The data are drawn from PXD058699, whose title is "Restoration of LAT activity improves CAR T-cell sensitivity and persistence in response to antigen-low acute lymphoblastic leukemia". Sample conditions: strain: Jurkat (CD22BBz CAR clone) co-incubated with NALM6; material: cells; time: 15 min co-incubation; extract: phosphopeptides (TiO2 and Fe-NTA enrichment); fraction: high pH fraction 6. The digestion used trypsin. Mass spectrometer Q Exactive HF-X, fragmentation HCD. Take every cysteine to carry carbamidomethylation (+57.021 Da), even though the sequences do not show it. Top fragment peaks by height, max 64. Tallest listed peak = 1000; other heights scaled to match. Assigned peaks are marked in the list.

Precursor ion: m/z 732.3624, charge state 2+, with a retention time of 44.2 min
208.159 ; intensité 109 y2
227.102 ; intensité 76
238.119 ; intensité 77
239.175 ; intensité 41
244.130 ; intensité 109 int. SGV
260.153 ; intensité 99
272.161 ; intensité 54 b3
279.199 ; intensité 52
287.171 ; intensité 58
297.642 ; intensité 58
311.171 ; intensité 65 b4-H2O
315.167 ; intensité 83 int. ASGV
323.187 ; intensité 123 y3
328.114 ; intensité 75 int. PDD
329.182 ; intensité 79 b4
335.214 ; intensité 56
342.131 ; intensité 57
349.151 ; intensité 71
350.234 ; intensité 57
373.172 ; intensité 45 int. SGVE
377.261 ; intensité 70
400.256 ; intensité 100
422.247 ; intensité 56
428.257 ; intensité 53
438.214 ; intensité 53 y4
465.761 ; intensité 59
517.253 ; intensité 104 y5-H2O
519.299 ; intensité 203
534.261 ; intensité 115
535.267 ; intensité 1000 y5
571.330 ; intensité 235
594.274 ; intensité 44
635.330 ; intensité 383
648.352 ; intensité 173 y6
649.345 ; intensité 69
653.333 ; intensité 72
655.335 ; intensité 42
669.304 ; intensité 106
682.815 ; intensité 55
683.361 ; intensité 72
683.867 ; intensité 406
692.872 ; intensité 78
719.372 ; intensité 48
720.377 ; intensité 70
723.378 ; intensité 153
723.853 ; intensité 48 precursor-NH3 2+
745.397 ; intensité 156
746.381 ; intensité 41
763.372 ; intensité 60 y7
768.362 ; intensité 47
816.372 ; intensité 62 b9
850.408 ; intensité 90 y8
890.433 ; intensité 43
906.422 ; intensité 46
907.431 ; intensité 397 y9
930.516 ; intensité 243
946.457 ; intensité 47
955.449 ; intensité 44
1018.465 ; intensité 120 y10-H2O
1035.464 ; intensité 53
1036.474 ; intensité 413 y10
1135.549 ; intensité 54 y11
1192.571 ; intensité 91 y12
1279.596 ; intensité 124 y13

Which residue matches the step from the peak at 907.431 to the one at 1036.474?
They sit 129.043 apart, and that matches glutamate (E) (residue mass 129.043).

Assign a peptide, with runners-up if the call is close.
LASGVEGSDIPDDGK(+4), probability 99%

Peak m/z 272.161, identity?
The ion b3 accounts for m/z 272.161: the first 3 residues (LAS), charge 1+.

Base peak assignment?
m/z 535.267 = y5; the last 5 residues (PDDGK), charge 1+.

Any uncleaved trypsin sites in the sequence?
Zero.